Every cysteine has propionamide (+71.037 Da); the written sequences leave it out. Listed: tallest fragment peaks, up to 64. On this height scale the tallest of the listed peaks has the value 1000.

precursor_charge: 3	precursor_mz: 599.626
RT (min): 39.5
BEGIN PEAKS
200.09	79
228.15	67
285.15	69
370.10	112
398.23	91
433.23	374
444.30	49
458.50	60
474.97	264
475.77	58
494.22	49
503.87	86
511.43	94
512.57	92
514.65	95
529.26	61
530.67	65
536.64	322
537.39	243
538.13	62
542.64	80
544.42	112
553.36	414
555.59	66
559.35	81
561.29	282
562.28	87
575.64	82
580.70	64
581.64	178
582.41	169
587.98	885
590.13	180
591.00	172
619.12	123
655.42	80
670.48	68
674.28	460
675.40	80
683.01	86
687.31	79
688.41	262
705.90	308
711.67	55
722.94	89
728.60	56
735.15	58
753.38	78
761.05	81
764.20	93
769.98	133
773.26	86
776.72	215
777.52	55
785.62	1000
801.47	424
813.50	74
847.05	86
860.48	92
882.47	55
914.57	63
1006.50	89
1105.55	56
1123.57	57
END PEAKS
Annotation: 433.23 [y4] | 561.29 [y5] | 674.28 [y6] | 773.26 [y7] | 860.48 [y8] | 735.15 [y14^2] | 785.62 [y15^2] | 228.15 [b2] | 529.26 [b5] | 687.31 [b7] | 1123.57 [b11] | 619.12 [b12^2] | 683.01 [b13^2] | 711.67 [b14^2] | 1105.55 [b11-H2O] | 553.36 [b11-H2O^2] | 200.09 [a2] | 1006.50 [b10-H2O or y9-NH3] | 675.40 [y6 M+1]
Candidate peptides:
  NITEAGTSYSVLQGNDK | secure
Chemical formula: C75H121N21O30
Explained intensity: 37%
Cleavages seen: 10 of 16
Neutral mass: 1795.856 Da

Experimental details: Sample conditions: run type: fraction series; organism: Methanosaeta and Candidatus Velamenicoccus archaeovorus (enrichment culture); material: cells; medium: methanogenic medium with limonene as carbon source; extract: 10 000 S pellet (10kS cells); fraction: gel slice 02. The proteins had been digested by trypsin. Instrument: LTQ Orbitrap Velos; fragmentation: CID. MS2 resolution: low (0.5 m/z tolerance).